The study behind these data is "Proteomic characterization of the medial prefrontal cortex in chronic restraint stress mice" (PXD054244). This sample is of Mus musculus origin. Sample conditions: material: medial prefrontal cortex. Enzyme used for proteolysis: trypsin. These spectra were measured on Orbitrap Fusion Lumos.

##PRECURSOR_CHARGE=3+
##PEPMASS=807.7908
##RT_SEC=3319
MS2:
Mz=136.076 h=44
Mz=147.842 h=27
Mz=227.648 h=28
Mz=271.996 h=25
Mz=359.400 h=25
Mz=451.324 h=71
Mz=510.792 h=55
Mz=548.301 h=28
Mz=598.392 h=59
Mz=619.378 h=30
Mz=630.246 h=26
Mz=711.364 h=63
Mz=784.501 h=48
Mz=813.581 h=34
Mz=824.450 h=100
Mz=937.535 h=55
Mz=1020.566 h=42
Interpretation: (+304.21)-NEYLLTLEATNASVFK(+304.21), 90%
Modifications: a TMTpro tag on the N-terminus and a TMTpro tag on K16
Calculated mass: 2420.3448 Da
Cleavages seen: 7 of 15
Assigned peaks:
* 136.076 = Y immonium
* 451.324 = y1
* 548.301 = b2
* 598.392 = y2
* 711.364 = b3
* 784.501 = y4
* 824.450 = b4
* 937.535 = b5
* 1020.566 = b6-H2O